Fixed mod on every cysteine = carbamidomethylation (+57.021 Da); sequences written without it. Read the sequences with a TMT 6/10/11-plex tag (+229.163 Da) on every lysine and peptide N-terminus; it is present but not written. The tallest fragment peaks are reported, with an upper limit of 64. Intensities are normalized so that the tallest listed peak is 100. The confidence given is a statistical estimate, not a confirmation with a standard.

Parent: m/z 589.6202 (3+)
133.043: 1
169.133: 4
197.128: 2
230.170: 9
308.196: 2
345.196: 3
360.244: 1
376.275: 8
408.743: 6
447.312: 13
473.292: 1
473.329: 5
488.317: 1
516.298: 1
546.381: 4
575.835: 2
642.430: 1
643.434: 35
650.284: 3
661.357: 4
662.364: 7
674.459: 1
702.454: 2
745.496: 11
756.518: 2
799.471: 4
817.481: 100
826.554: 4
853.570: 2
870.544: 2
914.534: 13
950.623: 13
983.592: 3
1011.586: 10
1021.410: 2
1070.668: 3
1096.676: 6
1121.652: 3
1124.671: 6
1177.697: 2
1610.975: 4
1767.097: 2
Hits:
* MCEPCGGLCPK: fairly confident, 90%
Elemental formula: C67[13C]8H125N17[15N]2O21S4; Theoretical neutral mass: 1765.8389 Da; Error: -0.1 ppm; Backbone bonds with an ion: 4 of 10; From protein: Receptor tyrosine-protein kinase erbB-3 (ERBB3, P21860); Protein positions: 319-329; Measured neutral mass: 1765.839 Da; Order taken from the database: M1-E3, P4-G7, L8-C9
Annotation: 230.170 -> cleaved tag; 376.275 -> y1; 473.329 -> y2; 650.284 -> b3; 1021.410 -> b7; 133.043 -> Imm-C(cam)

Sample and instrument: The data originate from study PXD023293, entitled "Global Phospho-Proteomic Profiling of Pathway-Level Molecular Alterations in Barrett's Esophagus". Species of origin: Homo sapiens. The sample: material: esophageal biopsy; multiplexed: Barrett's esophagus, paired adjacent normal and non-Barrett's control biopsies. Proteolytic enzyme: trypsin. Spectra were acquired on Q Exactive HF-X. Fragment peaks have been charge-reduced to 1+ wherever their charge could be determined.